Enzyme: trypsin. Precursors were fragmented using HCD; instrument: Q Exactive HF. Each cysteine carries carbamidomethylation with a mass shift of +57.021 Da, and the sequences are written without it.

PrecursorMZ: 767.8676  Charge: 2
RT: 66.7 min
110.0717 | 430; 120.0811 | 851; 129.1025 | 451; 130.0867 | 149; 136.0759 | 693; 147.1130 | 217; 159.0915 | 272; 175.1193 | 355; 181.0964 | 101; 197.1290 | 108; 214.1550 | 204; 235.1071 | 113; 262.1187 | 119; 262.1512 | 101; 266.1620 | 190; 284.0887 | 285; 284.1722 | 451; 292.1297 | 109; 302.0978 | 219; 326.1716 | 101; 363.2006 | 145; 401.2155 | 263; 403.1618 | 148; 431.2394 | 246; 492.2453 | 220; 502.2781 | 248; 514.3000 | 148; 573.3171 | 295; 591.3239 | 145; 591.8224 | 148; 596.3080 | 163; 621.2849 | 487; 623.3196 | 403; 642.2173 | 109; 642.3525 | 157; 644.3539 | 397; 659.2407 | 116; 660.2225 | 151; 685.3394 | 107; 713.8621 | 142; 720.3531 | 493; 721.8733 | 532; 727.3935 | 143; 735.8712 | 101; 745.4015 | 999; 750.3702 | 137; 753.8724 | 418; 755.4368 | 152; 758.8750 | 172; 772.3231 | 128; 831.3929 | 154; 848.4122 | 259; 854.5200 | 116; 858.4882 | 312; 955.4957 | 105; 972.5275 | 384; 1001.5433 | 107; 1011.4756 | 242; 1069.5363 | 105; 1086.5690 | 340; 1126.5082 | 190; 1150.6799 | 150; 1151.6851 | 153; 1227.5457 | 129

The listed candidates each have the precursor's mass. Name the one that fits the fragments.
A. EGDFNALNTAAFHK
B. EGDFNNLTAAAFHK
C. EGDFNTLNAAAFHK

B, that is, EGDFNNLTAAAFHK. Looking at matched b and y ions, we get 8 for A, 11 for B and 9 for C.

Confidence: 99%
Annotated peaks: imm(H) (110.07), imm(F) (120.08), y(1)-H2O+ (129.10), y(1)-NH3+ (130.09), y(1)+ (147.11), int FN (262.12), y(2)-H2O+ (266.16), b(3)-H2O+ (284.09), y(2)+ (284.17), b(3)+ (302.10), y(3)+ (431.24), y(4)+ (502.28), y(5)+ (573.32), y(6)+ (644.35), b(6)-H2O+ (659.24), b(6)-NH3+ (660.22), y(7)-H2O+ (727.39), y(7)+ (745.40), b(7)-H2O+ (772.32), y(8)+ (858.49), y(9)-NH3+ (955.50), y(9)+ (972.53), y(10)-NH3+ (1069.54), y(10)+ (1086.57)